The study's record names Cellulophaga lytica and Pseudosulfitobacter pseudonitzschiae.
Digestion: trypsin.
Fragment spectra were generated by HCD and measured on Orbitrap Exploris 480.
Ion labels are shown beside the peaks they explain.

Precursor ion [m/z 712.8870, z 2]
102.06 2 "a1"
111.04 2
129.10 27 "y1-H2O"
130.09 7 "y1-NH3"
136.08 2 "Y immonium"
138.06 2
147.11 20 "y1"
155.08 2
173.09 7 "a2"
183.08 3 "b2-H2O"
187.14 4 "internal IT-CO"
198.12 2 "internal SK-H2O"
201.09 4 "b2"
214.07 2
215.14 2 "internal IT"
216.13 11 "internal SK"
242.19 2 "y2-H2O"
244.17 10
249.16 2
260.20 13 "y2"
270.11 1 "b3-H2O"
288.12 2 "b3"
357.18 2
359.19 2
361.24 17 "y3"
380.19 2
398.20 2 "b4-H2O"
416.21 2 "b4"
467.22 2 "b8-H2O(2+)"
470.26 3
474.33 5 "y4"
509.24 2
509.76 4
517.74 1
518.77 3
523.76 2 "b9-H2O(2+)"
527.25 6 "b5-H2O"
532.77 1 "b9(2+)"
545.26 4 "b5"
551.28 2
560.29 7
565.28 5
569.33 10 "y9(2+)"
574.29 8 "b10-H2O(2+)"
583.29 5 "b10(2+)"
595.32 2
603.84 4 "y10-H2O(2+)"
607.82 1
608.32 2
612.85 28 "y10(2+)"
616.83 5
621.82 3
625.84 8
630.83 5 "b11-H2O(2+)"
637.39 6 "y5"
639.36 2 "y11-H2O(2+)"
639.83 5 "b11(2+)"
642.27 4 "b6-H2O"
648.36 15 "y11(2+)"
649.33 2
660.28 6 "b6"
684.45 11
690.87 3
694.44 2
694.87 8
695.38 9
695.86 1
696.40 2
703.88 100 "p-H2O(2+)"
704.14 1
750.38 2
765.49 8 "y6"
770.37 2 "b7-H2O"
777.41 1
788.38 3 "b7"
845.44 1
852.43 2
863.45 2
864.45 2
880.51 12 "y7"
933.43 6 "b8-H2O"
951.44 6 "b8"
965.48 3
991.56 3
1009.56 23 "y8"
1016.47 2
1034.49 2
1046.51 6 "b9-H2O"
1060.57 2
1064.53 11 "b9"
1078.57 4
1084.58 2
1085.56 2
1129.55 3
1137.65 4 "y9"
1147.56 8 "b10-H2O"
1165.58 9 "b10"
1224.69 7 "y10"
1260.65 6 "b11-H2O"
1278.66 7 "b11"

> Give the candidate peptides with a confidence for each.
EASKEDKYITIK
Posterior probability: 99%

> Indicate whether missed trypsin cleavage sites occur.
n = 2; after K4 and K7.

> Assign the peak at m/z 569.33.
m/z 569.33 is y9(2+): the last 9 residues (KEDKYITIK), charge 2+.

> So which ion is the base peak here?
At m/z 703.88: p-H2O(2+), corresponding to the whole peptide after loss of water.